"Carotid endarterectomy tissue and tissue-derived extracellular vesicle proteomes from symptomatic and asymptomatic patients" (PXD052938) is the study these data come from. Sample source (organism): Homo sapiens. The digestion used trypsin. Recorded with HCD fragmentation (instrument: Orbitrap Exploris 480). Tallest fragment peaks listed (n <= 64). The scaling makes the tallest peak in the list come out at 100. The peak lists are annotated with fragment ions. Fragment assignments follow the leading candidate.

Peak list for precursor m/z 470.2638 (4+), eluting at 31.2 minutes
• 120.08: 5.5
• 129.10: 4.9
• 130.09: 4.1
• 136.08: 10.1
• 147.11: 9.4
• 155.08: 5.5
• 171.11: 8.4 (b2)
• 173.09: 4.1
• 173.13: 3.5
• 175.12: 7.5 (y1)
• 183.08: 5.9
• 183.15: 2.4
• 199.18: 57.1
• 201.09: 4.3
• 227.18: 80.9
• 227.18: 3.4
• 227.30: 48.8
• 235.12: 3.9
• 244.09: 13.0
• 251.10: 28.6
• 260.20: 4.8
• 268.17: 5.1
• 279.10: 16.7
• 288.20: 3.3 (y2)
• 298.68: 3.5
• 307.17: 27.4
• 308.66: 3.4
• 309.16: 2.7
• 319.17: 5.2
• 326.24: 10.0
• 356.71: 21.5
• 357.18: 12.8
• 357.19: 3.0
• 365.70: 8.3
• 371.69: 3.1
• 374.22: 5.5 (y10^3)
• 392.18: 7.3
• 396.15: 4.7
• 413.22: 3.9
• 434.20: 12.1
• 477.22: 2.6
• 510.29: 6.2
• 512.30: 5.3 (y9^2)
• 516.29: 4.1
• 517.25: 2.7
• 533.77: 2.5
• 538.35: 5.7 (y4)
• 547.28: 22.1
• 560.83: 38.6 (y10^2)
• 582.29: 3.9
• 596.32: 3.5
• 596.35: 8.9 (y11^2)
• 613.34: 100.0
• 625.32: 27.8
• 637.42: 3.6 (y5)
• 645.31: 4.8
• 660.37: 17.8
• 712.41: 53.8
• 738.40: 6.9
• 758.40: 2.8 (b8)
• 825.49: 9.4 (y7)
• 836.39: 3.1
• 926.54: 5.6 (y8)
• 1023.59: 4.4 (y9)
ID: LGAPHNPAPPTSTVIHIR
Conf.: highly likely, 90%
Chemical formula: C84H136N26O23 | Calculated monoisotopic mass: 1877.0272 Da | Precursor error: -0.6 ppm | Matched intensity: 13% | Backbone bonds with an ion: 10 of 17 | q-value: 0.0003 | From protein: Interferon-induced transmembrane protein 3 (IFITM3, Q01628) | Taxon: Homo sapiens | Peptide ends: one end was not made by the enzyme